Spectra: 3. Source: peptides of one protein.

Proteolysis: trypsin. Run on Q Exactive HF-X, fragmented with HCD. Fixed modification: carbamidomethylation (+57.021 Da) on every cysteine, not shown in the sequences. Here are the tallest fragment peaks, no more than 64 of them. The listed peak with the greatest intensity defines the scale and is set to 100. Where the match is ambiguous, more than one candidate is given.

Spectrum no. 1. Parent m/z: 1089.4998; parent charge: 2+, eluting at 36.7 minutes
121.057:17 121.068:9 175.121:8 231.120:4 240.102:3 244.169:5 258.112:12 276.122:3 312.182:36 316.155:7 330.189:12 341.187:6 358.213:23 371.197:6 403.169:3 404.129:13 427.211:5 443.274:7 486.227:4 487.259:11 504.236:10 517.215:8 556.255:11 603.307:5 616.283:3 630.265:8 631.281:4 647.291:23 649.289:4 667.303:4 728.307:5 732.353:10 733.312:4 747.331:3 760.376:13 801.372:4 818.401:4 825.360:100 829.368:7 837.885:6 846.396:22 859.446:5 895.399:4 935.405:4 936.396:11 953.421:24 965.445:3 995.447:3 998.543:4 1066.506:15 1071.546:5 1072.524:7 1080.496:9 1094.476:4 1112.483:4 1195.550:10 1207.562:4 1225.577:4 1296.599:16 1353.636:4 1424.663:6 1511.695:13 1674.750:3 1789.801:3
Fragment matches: 175.121 [y1]; 312.182 [y2]; 427.211 [y3]; 556.255 [y4]; 728.307 [y6]; 825.360 [y7]; 953.421 [y8]; 1066.506 [y9]; 1195.550 [y10]; 1296.599 [y11]; 1424.663 [y12]; 1511.695 [y13]; 1674.750 [y14]; 837.885 [y14++]; 1789.801 [y15]; 895.399 [y15++]; 276.122 [b3]; 504.236 [b5]; 667.303 [b6]; 1112.483 [b10]; 1225.577 [b11]; 1353.636 [b12]; 935.405 [y8-H2O]; 936.396 [y8-NH3]; 829.368 [y14-NH3++]; 258.112 [b3-H2O]; 371.197 [b4-H2O]; 486.227 [b5-H2O]; 649.289 [b6-H2O]; 1094.476 [b10-H2O]; 1207.562 [b11-H2O]; 1080.496 [precursor-H2O++]; 316.155 [int(SID)]
Peptide: STSIDYSQTEIQPGDEDHR [99%]

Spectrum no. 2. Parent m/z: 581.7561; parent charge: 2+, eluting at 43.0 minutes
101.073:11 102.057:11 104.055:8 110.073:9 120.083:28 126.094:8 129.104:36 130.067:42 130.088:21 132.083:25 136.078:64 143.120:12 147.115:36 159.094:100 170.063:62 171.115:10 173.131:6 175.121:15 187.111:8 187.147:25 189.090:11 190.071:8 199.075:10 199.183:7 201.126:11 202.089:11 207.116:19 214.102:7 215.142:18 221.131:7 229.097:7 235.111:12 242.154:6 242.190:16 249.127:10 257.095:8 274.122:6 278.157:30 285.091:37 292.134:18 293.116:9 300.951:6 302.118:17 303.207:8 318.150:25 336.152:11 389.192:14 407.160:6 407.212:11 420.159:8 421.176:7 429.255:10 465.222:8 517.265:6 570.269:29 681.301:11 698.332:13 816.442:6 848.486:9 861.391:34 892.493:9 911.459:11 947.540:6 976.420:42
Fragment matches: 147.115 [y1]; 278.157 [y2]; 570.269 [y4]; 698.332 [y5]; 861.391 [y6]; 976.420 [y7]; 302.118 [b2]; 129.104 [y1-H2O]; 130.088 [y1-NH3]; 389.192 [y3-H2O]; 681.301 [y5-NH3]; 274.122 [a2]; 407.160 [int(DYQ)]; 421.176 [int(QYE)]; 101.073 [immonium Q]; 102.057 [immonium E]; 104.055 [immonium M]; 136.078 [immonium Y]; 159.094 [immonium W]
Peptide: WDYQYEMK [99%]

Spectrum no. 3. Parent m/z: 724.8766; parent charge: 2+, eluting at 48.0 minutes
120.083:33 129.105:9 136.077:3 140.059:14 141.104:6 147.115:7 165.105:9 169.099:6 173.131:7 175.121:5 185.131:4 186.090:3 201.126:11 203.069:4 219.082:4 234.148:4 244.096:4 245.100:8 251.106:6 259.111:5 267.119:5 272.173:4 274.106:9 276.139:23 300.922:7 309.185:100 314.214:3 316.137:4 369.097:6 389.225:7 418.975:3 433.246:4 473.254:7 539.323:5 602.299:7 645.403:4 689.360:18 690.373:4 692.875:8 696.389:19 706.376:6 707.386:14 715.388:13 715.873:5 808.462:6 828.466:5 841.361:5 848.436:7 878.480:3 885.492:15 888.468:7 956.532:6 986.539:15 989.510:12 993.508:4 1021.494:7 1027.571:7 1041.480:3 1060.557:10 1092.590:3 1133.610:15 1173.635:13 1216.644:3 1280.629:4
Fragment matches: 175.121 [y1]; 272.173 [y2]; 473.254 [y5]; 602.299 [y6]; 715.388 [y7]; 828.466 [y8]; 885.492 [y9]; 986.539 [y10]; 1133.610 [y11]; 689.360 [y13++]; 169.099 [b2]; 316.137 [b3]; 1216.644 [y12-CH4SO]; 141.104 [a2]; 692.875 [precursor-CH4SO++]; 715.873 [precursor-H2O++]; 120.083 [immonium F]
Peptide: APM(+15.99)FTGIIEGSGPR [99%]
Further peaks fit a co-eluting peptide: SDAM(+15.99)AFYLVNTAK/2 at m/z 723.86, with 147.115 [y1]; 203.069 [b2]; 274.106 [b3]; 433.246 [y4]; 645.403 [y6]; 808.462 [y7]

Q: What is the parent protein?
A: tRNA uridine 5-carboxymethylaminomethyl modification enzyme MnmG (trmF, A0A1D2KGJ1, Brochothrix thermosphacta).

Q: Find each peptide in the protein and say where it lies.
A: WDYQYEMK (104-111), STSIDYSQTEIQPGDEDHR (209-227), APMFTGIIEGSGPR (263-276).

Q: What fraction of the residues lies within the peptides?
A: They cover 41 of 631 residues (6%).